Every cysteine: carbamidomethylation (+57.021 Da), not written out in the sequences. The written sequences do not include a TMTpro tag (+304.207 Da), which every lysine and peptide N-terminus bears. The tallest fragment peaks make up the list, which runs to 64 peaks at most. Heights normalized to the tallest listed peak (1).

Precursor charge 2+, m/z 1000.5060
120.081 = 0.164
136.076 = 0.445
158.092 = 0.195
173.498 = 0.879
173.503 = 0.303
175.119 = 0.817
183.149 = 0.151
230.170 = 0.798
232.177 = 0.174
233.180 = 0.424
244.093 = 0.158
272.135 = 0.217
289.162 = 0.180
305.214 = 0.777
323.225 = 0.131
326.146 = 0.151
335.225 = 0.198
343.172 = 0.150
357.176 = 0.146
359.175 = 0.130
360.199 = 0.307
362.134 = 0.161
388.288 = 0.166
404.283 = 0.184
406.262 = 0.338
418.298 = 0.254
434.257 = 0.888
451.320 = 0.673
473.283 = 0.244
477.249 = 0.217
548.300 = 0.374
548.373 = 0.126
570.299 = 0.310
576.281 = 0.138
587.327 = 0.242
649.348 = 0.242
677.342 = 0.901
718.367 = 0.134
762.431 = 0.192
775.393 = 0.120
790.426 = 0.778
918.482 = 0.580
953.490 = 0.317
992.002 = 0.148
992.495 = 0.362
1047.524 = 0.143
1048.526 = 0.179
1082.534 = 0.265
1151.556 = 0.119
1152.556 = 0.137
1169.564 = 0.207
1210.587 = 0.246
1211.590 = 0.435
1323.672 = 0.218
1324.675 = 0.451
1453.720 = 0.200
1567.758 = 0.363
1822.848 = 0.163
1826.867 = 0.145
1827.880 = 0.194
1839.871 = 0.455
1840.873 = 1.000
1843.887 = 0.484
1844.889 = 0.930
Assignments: y1 +R 175.119, y2 +N 289.162, y3 +A 360.199, y4 +I 473.283, y5 +N 587.327, y6 +M 718.367, y8 +SL 918.482, y9 +E 1047.524, y10 +Y 1210.587, y11 +L 1323.672, b1 +E 434.257, b2 +N 548.300, b3 +E 677.342, b4 +L 790.426, b5 +Y 953.490, b6 +E 1082.534, b7 +S 1169.564, y1-NH3 158.092, y2-NH3 272.135, y3-NH3 343.172, y5-NH3 570.299, b7-H2O 1151.556, a1 406.262, a3 649.348, a4 762.431, prec-NH3(2+) 992.002, internal NE 244.093, internal NEL 357.176, internal LMN 359.175, imm(Y) 136.076, cleaved tag 305.214, y9 isotope 1048.526, b7-H2O isotope 1152.556
Match: ENELYESLMNIANR
Probability: 99%
PTMs: only the fixed ones
Molecular formula: C79[13C]7H139N21[15N]2O29S
Theoretical neutral mass: 1999.0005 Da
Precursor mass error: -1.5 ppm
Intensity explained: 50%
From protein: Dual serine/threonine and tyrosine protein kinase (Dstyk, Q6XUX2)
Position in protein: 396-409
Neutral mass: 1998.997 Da
Residues the ladder does not order: none

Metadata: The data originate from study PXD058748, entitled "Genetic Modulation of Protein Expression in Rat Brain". The origin of the sample is Rattus norvegicus. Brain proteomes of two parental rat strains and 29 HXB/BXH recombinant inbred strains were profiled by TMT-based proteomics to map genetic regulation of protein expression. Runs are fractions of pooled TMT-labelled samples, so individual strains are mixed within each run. The sample: material: whole brain. Protease: trypsin. The peptide ions were fragmented by HCD; the mass spectrometer was Orbitrap Fusion.